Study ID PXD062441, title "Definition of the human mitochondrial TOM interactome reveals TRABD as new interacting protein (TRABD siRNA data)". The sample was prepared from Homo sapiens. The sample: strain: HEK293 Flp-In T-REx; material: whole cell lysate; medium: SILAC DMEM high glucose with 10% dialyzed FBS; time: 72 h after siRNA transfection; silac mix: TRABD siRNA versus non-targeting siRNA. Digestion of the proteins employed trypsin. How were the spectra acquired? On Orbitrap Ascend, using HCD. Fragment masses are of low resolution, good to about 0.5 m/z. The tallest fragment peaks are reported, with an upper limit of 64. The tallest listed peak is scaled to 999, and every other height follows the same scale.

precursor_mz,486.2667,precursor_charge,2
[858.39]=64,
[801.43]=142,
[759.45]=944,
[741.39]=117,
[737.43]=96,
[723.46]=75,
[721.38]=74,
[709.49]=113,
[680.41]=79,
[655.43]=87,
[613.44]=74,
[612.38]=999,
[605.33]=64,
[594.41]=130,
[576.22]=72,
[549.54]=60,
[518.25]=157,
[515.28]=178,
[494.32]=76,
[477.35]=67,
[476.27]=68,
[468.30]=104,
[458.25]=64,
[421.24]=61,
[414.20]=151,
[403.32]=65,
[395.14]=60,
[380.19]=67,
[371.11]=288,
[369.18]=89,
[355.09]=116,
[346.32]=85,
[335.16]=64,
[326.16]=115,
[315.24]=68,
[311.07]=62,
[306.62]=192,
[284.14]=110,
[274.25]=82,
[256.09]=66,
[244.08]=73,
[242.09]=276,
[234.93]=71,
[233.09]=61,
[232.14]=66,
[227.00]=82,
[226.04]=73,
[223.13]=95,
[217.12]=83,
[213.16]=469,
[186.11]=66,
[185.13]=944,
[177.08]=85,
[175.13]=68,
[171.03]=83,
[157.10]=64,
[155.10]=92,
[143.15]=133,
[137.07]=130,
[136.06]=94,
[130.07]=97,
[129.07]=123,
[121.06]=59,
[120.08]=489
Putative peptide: VIFPTGDSK[+8.0142] [very strong]
PTMs: a heavy SILAC label on K9
Formula: C38[13C]6H70N8[15N]2O14
Precursor error: -2.7 ppm
Matched intensity: 54%
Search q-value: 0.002
Source protein: DNA-directed RNA polymerase II subunit RPB1 (POLR2A, P24928)
Explained peaks:
120.08 → imm. F
137.07 → y1-H2O+
155.10 → y1+
185.13 → a2+
213.16 → b2+
242.09 → y2+
306.62 → y6++
380.19 → y7++
414.20 → y4+
515.28 → y5+
612.38 → y6+
613.44 → y6+ 13C
741.39 → y7-H2O+
759.45 → y7+